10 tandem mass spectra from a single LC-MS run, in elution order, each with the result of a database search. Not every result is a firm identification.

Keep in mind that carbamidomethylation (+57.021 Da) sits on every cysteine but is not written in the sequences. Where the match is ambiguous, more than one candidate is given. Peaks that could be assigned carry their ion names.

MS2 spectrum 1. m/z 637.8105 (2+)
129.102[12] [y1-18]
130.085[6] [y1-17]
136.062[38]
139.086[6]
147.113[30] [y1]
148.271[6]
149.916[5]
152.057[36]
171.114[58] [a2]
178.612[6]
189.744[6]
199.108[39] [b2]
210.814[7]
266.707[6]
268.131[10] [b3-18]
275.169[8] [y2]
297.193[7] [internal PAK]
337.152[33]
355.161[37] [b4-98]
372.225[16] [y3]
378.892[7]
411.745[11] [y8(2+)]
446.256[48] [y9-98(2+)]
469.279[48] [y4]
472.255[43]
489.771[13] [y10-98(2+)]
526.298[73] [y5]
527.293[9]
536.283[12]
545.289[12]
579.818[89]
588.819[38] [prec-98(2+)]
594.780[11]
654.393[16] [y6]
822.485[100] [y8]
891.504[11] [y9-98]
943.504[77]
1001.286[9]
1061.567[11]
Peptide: PTSS[Phospho]PAKGPPQK, very high, 98%

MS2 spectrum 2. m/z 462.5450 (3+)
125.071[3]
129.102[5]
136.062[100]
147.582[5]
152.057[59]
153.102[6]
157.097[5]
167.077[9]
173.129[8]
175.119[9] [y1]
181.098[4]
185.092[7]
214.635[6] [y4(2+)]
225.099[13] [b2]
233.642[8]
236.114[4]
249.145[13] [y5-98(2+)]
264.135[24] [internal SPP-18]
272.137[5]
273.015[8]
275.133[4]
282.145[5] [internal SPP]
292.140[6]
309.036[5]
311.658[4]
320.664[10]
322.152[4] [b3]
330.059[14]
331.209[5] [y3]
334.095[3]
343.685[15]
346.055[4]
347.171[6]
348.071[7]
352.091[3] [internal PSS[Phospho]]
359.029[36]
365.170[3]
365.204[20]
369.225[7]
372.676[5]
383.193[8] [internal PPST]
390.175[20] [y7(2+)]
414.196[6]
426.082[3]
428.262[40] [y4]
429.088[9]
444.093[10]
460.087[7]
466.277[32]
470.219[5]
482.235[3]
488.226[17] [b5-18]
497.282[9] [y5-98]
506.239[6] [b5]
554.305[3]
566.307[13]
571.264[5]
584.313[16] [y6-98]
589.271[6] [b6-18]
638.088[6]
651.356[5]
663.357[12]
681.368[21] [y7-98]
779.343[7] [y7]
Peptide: HSPPSTPSS[Phospho]PGVR, very high, 98%

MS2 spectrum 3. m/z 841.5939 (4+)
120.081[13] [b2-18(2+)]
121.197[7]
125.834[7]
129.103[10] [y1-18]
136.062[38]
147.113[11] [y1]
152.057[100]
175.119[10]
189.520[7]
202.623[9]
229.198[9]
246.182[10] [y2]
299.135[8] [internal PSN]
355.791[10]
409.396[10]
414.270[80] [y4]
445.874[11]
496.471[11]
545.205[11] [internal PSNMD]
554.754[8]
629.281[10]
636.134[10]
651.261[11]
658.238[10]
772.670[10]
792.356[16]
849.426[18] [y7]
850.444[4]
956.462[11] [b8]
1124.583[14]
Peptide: KQEAQNEQTS[Phospho]EPSNMDGNSGDADCFQPAVK as its M+1 isotope, very low, 20% or KQEAQNEQTSEPS[Phospho]NMDGNSGDADCFQPAVK as its M+1 isotope, very low, 15% or KQEAQNEQTSEPSNMDGNS[Phospho]GDADCFQPAVK as its M+1 isotope, very low, 15% or KQEAQNEQT[Phospho]SEPSNMDGNSGDADCFQPAVK as its M+1 isotope, very low, 10%

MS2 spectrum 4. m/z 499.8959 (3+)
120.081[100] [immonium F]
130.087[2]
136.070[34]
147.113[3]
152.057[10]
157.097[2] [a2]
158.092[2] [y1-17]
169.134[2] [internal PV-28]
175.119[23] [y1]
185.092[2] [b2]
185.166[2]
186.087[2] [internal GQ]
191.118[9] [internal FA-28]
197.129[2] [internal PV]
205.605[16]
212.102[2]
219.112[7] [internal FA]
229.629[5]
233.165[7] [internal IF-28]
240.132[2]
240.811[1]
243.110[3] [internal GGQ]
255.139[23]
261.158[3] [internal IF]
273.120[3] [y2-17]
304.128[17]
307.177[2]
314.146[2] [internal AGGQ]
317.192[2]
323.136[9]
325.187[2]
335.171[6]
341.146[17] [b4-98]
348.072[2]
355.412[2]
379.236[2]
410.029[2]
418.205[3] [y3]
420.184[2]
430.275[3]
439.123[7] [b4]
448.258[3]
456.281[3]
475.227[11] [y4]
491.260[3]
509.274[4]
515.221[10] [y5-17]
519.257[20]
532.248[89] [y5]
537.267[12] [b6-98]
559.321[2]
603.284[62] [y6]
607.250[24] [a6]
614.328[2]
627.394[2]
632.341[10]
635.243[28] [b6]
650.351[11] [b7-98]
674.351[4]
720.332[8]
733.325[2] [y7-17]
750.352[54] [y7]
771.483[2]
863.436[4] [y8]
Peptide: PSSS[Phospho]PVIFAGGQDR, low, 60% or PSS[Phospho]SPVIFAGGQDR, very low, 30%

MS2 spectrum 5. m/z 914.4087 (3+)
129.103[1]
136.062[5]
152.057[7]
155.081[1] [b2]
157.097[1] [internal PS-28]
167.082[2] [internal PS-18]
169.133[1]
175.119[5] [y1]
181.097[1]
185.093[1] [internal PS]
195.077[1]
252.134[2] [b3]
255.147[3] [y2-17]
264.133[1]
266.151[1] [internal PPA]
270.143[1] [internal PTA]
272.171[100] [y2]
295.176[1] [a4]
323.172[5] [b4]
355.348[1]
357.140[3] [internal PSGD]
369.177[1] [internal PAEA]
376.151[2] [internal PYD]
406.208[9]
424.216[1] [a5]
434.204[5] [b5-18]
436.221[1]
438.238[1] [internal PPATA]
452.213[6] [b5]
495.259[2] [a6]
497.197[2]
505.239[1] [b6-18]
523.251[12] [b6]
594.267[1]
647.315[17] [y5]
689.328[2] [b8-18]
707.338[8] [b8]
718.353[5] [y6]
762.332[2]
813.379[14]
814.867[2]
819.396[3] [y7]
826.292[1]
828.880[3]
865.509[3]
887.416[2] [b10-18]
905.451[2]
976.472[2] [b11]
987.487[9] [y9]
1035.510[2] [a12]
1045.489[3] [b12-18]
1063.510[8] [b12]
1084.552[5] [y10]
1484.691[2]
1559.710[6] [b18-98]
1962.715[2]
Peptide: PGPAEAPSPTASPSGDAS[Phospho]PPATAPYDPR, high, 90% or PGPAEAPSPTASPS[Phospho]GDASPPATAPYDPR, very low, 5%

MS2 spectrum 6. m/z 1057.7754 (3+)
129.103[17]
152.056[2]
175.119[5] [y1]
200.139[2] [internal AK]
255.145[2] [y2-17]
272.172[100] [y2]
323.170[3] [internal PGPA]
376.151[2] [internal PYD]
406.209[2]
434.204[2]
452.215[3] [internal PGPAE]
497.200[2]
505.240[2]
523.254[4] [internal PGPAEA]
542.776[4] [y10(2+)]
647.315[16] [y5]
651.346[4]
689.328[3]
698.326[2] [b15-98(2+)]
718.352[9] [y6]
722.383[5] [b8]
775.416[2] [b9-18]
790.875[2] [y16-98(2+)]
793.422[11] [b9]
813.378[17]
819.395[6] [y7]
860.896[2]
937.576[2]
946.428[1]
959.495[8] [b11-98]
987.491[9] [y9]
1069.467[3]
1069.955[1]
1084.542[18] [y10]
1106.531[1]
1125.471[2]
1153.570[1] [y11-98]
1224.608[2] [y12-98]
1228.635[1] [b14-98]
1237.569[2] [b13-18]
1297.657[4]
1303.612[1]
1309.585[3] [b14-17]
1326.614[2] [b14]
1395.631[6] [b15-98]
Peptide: AAKPGPAEAPS[Phospho]PTAS[Phospho]PSGDAS[Phospho]PPATAPYDPR, high, 85%

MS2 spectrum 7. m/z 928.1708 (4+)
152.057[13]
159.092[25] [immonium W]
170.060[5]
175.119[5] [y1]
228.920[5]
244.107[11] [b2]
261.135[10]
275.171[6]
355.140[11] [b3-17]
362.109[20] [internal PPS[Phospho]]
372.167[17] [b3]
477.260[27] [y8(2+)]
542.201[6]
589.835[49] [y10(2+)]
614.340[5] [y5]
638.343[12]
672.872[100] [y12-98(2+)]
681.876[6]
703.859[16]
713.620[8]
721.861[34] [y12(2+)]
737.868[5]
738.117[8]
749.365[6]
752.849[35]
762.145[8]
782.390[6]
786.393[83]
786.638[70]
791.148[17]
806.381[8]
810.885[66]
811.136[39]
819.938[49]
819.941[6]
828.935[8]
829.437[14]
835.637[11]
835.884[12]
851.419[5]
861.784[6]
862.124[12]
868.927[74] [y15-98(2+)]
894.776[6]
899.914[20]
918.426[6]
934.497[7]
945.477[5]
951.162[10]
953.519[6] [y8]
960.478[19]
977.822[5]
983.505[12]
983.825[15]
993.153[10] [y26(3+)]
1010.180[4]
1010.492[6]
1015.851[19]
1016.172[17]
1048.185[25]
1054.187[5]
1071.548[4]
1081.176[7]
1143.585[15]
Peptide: WGQPPS[Phospho]PTPVPRPPDADPNT[Phospho]PS[Phospho]PKPLEGRPER, low, 55% or WGQPPSPT[Phospho]PVPRPPDADPNT[Phospho]PS[Phospho]PKPLEGRPER, very low, 30%

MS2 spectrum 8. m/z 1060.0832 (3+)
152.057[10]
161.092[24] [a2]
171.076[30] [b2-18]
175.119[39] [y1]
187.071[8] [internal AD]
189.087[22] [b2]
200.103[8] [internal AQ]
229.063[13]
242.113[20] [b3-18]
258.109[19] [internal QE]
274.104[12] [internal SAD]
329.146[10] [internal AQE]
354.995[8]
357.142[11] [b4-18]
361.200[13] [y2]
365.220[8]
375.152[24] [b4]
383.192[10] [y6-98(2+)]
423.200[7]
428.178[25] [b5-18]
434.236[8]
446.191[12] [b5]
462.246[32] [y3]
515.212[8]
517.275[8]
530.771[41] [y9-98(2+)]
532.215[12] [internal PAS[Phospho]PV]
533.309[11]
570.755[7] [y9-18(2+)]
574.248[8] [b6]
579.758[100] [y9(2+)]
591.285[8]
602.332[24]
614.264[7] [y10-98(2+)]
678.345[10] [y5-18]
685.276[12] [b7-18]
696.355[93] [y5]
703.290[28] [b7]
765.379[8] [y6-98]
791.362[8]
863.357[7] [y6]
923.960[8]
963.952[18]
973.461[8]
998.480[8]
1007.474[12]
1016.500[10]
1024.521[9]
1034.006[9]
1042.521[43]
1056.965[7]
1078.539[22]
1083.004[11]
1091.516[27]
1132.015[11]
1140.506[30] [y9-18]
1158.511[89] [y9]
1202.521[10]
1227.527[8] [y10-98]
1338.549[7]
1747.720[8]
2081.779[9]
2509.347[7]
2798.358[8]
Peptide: TSADAQEPAS[Phospho]PVVS[Phospho]PQQS[Phospho]PPTS[Phospho]PHTWR, high, 85%

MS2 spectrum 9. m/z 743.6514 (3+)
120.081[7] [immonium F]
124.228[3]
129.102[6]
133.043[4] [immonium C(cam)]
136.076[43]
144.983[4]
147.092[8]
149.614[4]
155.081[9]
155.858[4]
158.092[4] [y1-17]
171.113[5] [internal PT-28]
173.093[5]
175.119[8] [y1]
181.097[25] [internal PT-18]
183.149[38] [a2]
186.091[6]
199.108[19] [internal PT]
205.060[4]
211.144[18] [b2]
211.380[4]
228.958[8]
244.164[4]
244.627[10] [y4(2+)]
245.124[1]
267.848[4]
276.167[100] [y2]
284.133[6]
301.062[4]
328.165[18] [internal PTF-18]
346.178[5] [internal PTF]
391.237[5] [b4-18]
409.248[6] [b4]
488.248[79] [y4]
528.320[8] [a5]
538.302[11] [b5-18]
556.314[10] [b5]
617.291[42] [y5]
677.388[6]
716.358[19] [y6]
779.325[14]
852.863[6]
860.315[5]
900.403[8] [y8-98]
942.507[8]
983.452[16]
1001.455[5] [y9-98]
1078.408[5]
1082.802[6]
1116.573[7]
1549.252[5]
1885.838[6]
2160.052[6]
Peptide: PLPTFPTSECTS[Phospho]DVEPDTR, high, 90% or PLPTFPTSECT[Phospho]SDVEPDTR, very low, 5%

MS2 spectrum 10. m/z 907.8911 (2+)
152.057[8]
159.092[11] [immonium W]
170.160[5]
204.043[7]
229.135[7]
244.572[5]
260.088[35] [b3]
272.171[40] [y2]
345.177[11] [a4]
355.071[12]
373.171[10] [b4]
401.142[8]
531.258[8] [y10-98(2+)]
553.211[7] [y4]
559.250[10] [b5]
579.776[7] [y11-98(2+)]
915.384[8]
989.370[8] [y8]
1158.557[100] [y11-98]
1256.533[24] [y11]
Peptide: SGDIWPGLSAYDNS[Phospho]PR, high, 90%

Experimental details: The biological material was derived from Homo sapiens. Nalm-6 cells isolated from co-culture, lysed in urea buffer, reduced, alkylated and trypsin digested; desalted on Oasis HLB, phosphopeptides enriched with TiO2; nanoLC (EASY-Spray C18) Q Exactive Plus, data-dependent top-15 HCD. Sample conditions: strain: Nalm-6; material: leukaemia cells isolated from co-culture; health: acute lymphoblastic leukaemia; medium: RPMI 1640 with 10% FBS; extract: phosphopeptides (TiO2 enrichment). Proteolysis was carried out with trypsin.